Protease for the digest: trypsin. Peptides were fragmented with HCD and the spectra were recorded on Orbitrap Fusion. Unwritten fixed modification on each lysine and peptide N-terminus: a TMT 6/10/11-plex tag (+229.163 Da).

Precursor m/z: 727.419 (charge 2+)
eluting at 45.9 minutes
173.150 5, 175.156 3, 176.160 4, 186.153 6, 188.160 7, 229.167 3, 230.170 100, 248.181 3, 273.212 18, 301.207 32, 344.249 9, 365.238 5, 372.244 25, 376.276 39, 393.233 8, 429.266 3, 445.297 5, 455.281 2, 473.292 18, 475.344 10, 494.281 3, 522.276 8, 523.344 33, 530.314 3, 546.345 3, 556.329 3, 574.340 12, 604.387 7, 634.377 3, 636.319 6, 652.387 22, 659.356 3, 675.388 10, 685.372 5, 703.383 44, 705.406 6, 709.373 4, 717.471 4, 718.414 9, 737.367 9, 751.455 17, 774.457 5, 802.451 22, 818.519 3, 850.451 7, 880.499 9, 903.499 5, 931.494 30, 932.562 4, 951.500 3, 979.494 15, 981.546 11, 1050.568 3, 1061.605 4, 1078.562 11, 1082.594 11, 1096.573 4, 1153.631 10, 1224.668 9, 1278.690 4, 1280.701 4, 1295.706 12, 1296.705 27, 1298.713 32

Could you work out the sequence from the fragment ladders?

The precursor appears at m/z 727.419 with charge 2+; its neutral mass is 1452.823 Da.

Take water plus a proton (19.018) as the start and read the y series from the C-terminus:
y1 376.276: +357.258 = K(+229.16)
y2 475.344: +99.068 = V
y3 604.387: +129.043 = E
y4 717.471: +113.084 = L/I
y5 818.519: +101.048 = T
y6 932.562: +114.043 = N
y7 1061.605: +129.043 = E
From the last y ion to the intact peptide (MH+): 392.23 = Y with the terminal +229.16

b ions read from the N-terminal end; the starting point is a proton (1.007):
b1 393.233: +392.226 = Y with the terminal +229.16
b2 522.276: +129.043 = E
b3 636.319: +114.043 = N
b4 737.367: +101.048 = T
b5 850.451: +113.084 = L/I
b6 979.494: +129.043 = E
b7 1078.562: +99.068 = V
Delta (MH+ - H2O - last b): 357.26 = K(+229.16)

This spectrum was matched to YENTLEVK, which has a computed mass of 1452.823 Da. Caveat: nothing in these steps tells L from I.

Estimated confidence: 0.99
Identified fragments:
230.170	cleaved tag
365.238	a1
376.276	y1
393.233	b1
475.344	y2
494.281	a2
522.276	b2
604.387	y3
636.319	b3
709.373	a4
717.471	y4
718.414	parent-18(2+)
737.367	b4
818.519	y5
850.451	b5
932.562	y6
951.500	a6
979.494	b6
1050.568	a7
1061.605	y7
1078.562	b7